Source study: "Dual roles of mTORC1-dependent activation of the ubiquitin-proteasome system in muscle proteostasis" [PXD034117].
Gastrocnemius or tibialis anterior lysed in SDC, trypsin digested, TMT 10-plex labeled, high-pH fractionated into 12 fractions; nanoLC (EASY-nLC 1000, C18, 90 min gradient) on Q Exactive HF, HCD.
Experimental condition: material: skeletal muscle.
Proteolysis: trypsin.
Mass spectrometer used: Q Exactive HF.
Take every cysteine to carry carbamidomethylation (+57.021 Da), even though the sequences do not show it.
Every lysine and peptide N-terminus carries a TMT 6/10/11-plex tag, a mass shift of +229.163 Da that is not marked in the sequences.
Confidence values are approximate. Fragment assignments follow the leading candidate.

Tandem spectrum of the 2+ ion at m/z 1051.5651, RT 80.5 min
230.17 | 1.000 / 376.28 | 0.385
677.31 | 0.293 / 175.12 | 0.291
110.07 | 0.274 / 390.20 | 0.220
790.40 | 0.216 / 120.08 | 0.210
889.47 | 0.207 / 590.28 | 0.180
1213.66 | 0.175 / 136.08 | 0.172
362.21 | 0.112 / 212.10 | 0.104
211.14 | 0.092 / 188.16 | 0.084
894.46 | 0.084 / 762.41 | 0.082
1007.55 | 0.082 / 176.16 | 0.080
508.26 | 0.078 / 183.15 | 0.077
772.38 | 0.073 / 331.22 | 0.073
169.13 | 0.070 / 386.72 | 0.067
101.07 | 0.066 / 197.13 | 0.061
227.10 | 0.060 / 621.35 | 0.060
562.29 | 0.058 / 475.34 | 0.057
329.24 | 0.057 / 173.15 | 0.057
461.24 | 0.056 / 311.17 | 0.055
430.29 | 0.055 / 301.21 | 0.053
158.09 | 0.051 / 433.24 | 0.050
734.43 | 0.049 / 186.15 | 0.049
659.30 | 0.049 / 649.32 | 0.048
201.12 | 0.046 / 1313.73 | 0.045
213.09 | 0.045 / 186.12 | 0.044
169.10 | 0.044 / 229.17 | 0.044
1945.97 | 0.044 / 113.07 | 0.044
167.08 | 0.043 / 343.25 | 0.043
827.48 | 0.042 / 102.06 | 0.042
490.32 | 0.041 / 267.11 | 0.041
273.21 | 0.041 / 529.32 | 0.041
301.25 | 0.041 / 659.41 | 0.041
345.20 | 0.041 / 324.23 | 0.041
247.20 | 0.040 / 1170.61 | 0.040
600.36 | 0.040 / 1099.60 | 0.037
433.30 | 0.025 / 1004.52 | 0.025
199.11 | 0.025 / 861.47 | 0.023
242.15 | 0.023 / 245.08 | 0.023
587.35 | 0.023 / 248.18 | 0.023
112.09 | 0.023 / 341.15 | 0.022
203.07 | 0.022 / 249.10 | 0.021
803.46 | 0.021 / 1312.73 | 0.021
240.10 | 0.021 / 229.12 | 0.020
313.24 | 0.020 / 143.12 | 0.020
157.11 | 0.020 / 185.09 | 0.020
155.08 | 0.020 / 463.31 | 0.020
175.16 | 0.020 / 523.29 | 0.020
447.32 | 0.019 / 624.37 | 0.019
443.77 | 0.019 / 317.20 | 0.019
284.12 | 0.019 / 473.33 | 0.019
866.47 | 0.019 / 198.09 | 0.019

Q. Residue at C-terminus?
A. It is arginine (R).

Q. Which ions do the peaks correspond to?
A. E immonium = 102.06 | R-NH3 immonium = 112.09 | y1-H2O+ = 157.11 | y1-NH3+ = 158.09 | y1+ = 175.12 | tag ion = 230.17 | internal-PLL = 324.23 | a1+ = 362.21 | b1+ = 390.20 | a2+ = 433.24 | b2+ = 461.24 | a3+ = 562.29 | b3+ = 590.28 | internal-PLLSNV = 624.37 | a4+ = 649.32 | b4-H2O+ = 659.30 | b4+ = 677.31 | a5+ = 762.41 | b5-H2O+ = 772.38 | b5+ = 790.40 | a6+ = 861.47 | b6+ = 889.47 | b8+ = 1099.60 | y11+ = 1213.66 | y12+ = 1312.73

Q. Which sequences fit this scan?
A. CAESLVPLLSNVNVSDR (confidence 99%)